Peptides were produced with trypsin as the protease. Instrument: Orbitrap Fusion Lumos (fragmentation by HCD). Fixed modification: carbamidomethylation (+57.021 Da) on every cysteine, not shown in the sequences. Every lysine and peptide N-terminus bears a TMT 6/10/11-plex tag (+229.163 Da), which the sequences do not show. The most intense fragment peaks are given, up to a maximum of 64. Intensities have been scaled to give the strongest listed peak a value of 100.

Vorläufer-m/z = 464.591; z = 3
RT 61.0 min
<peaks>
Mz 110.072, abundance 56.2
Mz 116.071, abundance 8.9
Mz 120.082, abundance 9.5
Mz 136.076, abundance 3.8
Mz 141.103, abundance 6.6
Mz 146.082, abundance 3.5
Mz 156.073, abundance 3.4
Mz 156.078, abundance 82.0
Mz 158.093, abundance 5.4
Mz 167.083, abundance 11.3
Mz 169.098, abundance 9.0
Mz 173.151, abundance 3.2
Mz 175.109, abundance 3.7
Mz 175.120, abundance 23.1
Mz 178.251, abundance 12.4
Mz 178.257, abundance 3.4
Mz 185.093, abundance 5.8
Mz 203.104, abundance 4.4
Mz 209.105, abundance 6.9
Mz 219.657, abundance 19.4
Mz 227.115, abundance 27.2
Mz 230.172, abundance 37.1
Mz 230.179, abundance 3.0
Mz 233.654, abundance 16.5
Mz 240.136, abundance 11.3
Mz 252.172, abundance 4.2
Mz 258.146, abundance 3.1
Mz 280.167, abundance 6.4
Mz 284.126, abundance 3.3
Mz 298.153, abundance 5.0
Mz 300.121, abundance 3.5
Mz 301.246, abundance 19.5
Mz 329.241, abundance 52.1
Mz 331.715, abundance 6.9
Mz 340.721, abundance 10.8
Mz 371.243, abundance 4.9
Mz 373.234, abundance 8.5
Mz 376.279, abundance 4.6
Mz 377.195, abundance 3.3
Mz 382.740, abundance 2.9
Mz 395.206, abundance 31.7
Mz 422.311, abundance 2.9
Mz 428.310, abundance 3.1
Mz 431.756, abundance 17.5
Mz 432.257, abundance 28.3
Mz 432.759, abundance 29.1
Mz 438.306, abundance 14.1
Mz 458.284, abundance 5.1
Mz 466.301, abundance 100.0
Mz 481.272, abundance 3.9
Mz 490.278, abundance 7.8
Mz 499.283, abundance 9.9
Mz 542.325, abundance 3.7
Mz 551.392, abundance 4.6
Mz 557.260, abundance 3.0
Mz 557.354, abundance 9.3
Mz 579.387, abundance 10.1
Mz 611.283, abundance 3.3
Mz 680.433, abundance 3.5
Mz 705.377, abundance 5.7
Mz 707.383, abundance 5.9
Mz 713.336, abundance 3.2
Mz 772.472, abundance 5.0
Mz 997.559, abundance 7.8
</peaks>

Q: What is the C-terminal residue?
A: Histidine, written H.

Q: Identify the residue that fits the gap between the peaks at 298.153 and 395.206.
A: The distance between the peaks is 97.053, which fits the residue mass of proline (P), 97.053.

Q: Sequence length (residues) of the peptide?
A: 11 residues long.

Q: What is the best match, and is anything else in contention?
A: VHLTTTDPAAH (confidence 99%)

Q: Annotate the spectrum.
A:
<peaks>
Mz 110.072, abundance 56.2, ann imm(H)
Mz 116.071, abundance 8.9, ann n/a
Mz 120.082, abundance 9.5, ann n/a
Mz 136.076, abundance 3.8, ann n/a
Mz 141.103, abundance 6.6, ann internal PA-CO
Mz 146.082, abundance 3.5, ann n/a
Mz 156.073, abundance 3.4, ann n/a
Mz 156.078, abundance 82.0, ann y1
Mz 158.093, abundance 5.4, ann n/a
Mz 167.083, abundance 11.3, ann n/a
Mz 169.098, abundance 9.0, ann internal PA
Mz 173.151, abundance 3.2, ann n/a
Mz 175.109, abundance 3.7, ann internal TT-CO
Mz 175.120, abundance 23.1, ann n/a
Mz 178.251, abundance 12.4, ann n/a
Mz 178.257, abundance 3.4, ann n/a
Mz 185.093, abundance 5.8, ann internal TT-H2O
Mz 203.104, abundance 4.4, ann internal TT
Mz 209.105, abundance 6.9, ann y2-H2O
Mz 219.657, abundance 19.4, ann n/a
Mz 227.115, abundance 27.2, ann y2
Mz 230.172, abundance 37.1, ann cleaved tag
Mz 230.179, abundance 3.0, ann n/a
Mz 233.654, abundance 16.5, ann b2 2+
Mz 240.136, abundance 11.3, ann internal PAA
Mz 252.172, abundance 4.2, ann n/a
Mz 258.146, abundance 3.1, ann n/a
Mz 280.167, abundance 6.4, ann n/a
Mz 284.126, abundance 3.3, ann internal DPA
Mz 298.153, abundance 5.0, ann y3
Mz 300.121, abundance 3.5, ann n/a
Mz 301.246, abundance 19.5, ann a1
Mz 329.241, abundance 52.1, ann b1
Mz 331.715, abundance 6.9, ann b4-H2O 2+
Mz 340.721, abundance 10.8, ann b4 2+
Mz 371.243, abundance 4.9, ann n/a
Mz 373.234, abundance 8.5, ann n/a
Mz 376.279, abundance 4.6, ann n/a
Mz 377.195, abundance 3.3, ann y4-H2O
Mz 382.740, abundance 2.9, ann n/a
Mz 395.206, abundance 31.7, ann y4
Mz 422.311, abundance 2.9, ann n/a
Mz 428.310, abundance 3.1, ann n/a
Mz 431.756, abundance 17.5, ann n/a
Mz 432.257, abundance 28.3, ann n/a
Mz 432.759, abundance 29.1, ann b6-H2O 2+
Mz 438.306, abundance 14.1, ann a2
Mz 458.284, abundance 5.1, ann n/a
Mz 466.301, abundance 100.0, ann b2
Mz 481.272, abundance 3.9, ann n/a
Mz 490.278, abundance 7.8, ann b7-H2O 2+
Mz 499.283, abundance 9.9, ann b7 2+
Mz 542.325, abundance 3.7, ann n/a
Mz 551.392, abundance 4.6, ann a3
Mz 557.260, abundance 3.0, ann n/a
Mz 557.354, abundance 9.3, ann n/a
Mz 579.387, abundance 10.1, ann b3
Mz 611.283, abundance 3.3, ann y6
Mz 680.433, abundance 3.5, ann b4
Mz 705.377, abundance 5.7, ann n/a
Mz 707.383, abundance 5.9, ann n/a
Mz 713.336, abundance 3.2, ann n/a
Mz 772.472, abundance 5.0, ann n/a
Mz 997.559, abundance 7.8, ann b7
</peaks>

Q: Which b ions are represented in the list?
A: b1, b2, b3, b4 and b7.

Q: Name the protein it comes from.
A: Arsenite-activated ATPase ArsA (Dhaf_1189, B8G132), residues 356 to 366.

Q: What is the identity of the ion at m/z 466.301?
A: The peak at m/z 466.301 comes from b2, that is, the first 2 residues (VH), charge 1+.

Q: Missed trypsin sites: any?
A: None were missed.